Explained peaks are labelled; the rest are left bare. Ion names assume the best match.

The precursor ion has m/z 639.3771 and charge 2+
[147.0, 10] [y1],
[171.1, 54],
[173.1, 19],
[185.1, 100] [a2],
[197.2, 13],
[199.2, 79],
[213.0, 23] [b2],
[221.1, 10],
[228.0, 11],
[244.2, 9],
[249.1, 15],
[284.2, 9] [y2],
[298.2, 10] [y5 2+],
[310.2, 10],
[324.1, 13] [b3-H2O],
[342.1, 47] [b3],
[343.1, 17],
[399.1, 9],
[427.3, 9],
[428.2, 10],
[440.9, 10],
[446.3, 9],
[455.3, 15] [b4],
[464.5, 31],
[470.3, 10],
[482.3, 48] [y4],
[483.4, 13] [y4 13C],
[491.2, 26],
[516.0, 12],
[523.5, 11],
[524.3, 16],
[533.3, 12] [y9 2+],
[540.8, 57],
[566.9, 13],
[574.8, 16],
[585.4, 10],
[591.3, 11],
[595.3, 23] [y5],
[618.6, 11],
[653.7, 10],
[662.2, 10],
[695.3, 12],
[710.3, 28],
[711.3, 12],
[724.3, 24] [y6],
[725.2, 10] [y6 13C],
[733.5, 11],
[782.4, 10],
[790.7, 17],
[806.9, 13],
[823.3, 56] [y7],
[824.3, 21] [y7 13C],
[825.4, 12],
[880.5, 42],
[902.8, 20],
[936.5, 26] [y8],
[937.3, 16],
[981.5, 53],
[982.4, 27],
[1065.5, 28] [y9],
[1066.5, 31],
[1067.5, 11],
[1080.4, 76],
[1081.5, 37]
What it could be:
- LVEIVEIPTHK (confidence 0.99)
Chemical formula: C59H100N14O17
Intensity explained: 34%
Cleavages seen: 8 of 10
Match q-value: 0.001
Neutral mass: 1276.740 Da
Order taken from the database: L1-V2, P8-T9

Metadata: Taxon: Filifactor alocis. Sample conditions: material: cells; medium: fastidious anaerobe agar; time: 3 days; extract: tryptic digest (PreOmics iST). The sample was digested using trypsin. Fragmentation: HCD; instrument: Orbitrap Fusion. Fragment m/z values are accurate only to about 0.5.